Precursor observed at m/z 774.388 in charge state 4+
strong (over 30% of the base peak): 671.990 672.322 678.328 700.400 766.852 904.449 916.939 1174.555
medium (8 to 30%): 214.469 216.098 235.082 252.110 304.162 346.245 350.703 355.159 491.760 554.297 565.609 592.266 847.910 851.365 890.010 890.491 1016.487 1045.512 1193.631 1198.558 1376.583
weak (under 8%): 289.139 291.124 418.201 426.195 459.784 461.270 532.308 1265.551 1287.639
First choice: NHSNQQPAGHLREPQLIEDTEPAADAKK, probability 90%
Mods: none
Monoisotopic mass: 3093.5228 Da
From protein: Breast cancer type 1 susceptibility protein homolog (Brca1, P48754)
Protein's organism: Mus musculus
Precursor neutral mass: 3093.523 Da
Order not shown by the fragments: N1-H2, S3-Q5, P7-Q15, D19-E21, P22-A23, A26-K28
Identified fragments:
700.400,y7
904.449,b16++
1174.555,y11
847.910,b15++
1045.512,y10
252.110,b2
350.703,y7++
565.609,b15+++
355.159,b6++
235.082,b2-NH3
346.245,y3
1193.631,y22++
554.297,internal PAADAK
532.308,y5
291.124,b5++
1287.639,y12
426.195,internal PAADA
461.270,y4

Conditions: Sample: Mus musculus. The proteins had been digested by trypsin. Which instrument and fragmentation? Q Exactive HF-X and HCD.